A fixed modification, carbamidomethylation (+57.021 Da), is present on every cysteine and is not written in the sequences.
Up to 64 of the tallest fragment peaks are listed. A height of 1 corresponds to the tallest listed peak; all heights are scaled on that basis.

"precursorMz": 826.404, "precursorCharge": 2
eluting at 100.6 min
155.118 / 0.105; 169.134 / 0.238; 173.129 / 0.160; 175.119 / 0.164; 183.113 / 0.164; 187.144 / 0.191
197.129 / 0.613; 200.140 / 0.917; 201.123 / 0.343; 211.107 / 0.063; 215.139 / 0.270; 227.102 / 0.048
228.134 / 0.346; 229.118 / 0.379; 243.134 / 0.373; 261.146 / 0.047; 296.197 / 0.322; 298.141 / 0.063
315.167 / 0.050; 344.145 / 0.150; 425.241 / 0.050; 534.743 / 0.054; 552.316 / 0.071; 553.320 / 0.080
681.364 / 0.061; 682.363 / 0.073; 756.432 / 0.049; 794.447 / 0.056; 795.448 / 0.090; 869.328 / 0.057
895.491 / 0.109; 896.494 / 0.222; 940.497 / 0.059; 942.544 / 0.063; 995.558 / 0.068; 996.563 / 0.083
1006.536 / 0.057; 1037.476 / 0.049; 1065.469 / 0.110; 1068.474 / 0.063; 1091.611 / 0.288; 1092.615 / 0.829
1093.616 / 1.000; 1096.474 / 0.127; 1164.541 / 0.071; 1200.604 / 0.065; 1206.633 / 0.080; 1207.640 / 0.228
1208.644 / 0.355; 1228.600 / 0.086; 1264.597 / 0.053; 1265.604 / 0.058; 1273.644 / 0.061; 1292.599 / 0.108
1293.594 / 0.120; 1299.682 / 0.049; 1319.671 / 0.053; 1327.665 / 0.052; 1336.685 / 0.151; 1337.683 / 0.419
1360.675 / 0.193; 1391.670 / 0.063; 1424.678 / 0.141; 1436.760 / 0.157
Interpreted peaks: 261.146 y2 +EI, 1006.536 y8, 1424.678 y12, 228.134 b2 +NL, 315.167 b3 +S, 1096.474 b9, 1292.599 b11 +PV, 1391.670 b12 +V, 243.134 y2-H2O, 942.544 y8-CH4SO, 1273.644 y11-CH4SO, 1360.675 y12-CH4SO, 211.107 b2-NH3, 298.141 b3-NH3, 1228.600 b11-CH4SO, 1327.665 b12-CH4SO, 200.140 a2, 1068.474 a9, 1264.597 a11, 296.197 internal PVV, 425.241 internal PVVE, 1265.604 a11 isotope, 1293.594 b11 isotope
ID: NLSDTDM[+15.9949]RFPVVEI
Confidence: 0.50
Competing matches: NLSDTDMRYPVVEI 0.40
Probably mixed in: LTVEDPVTLEYITR, charge 2, m/z 824.94; its peaks: 175.119 y1, 215.139 b2, 552.316 y4, 794.447 y6, 895.491 y7, 1091.611 y9, 1206.633 y10

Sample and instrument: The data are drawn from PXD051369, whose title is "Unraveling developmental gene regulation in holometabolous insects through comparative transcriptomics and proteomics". Species sampled: Bombyx mori. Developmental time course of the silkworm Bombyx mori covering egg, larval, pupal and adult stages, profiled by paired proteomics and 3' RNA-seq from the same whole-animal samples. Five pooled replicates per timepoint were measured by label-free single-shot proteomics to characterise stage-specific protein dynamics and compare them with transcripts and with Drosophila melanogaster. Protease: trypsin. Tandem mass spectra were obtained on Orbitrap Exploris 480 by means of HCD fragmentation.